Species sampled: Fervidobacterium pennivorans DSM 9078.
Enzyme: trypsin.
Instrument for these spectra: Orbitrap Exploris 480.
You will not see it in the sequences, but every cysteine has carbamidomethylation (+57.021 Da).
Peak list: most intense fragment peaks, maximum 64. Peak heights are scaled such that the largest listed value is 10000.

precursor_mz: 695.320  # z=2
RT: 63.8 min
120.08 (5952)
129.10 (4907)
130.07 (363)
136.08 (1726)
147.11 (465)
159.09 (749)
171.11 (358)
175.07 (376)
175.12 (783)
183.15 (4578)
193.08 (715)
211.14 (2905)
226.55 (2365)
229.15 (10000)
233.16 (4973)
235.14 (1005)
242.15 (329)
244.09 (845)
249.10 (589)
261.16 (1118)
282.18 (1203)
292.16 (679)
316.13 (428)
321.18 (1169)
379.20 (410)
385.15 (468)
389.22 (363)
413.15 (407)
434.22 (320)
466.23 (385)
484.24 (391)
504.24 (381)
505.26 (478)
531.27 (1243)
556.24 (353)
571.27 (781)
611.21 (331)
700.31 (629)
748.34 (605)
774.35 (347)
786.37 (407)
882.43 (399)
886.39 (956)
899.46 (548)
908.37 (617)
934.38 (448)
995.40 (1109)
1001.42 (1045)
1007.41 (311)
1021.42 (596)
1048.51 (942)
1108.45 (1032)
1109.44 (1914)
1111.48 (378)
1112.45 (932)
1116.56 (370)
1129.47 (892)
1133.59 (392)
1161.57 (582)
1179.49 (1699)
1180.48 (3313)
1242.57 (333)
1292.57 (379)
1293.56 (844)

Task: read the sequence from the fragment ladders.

For precursor m/z 695.320 and charge 2+: neutral mass 1388.625 Da.

y ions read from the C-terminal end; the starting point is water plus a proton (19.018):
y2 193.08: +174.06 = possibly S + S
y3 321.18: +128.10 = K
y4 484.24: +163.06 = Y
y5 571.27: +87.03 = S
y6 700.31: +129.04 = E
y7 886.39: +186.08 = W
y8 1001.42: +115.03 = D
y9 1129.47: +128.05 = Q
y10 1242.57: +113.10 = L/I
Last y -> MH+ (whole peptide): 147.06 = F

b ladder from the N-terminus, baseline proton = 1.007:
b2 261.16: +260.15 = perhaps F + L/I (order unknown)
b3 389.22: +128.06 = Q
b4 504.24: +115.02 = D

These steps get as far as FLQDWESYK[174.06], leaving the gaps open. Any L could be I.

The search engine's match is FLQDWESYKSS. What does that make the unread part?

174.06: SS, 174.064 by calculation
The peptide's calculated mass is 1388.625 Da.

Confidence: near certain
Fragment matches: 193.08 = y2+ +SS; 321.18 = y3+ +K; 484.24 = y4+ +Y; 571.27 = y5+ +S; 700.31 = y6+ +E; 886.39 = y7+ +W; 1001.42 = y8+ +D; 1129.47 = y9+ +Q; 1242.57 = y10+ +L; 261.16 = b2+ +FL; 389.22 = b3+ +Q; 504.24 = b4+ +D; 175.07 = y2-H2O+; 466.23 = y4-H2O+; 1111.48 = y9-H2O+; 1112.45 = y9-NH3+; 556.24 = y9-H2O++; 233.16 = a2+; 379.20 = internal SYK; 120.08 = immonium F; 136.08 = immonium Y; 159.09 = immonium W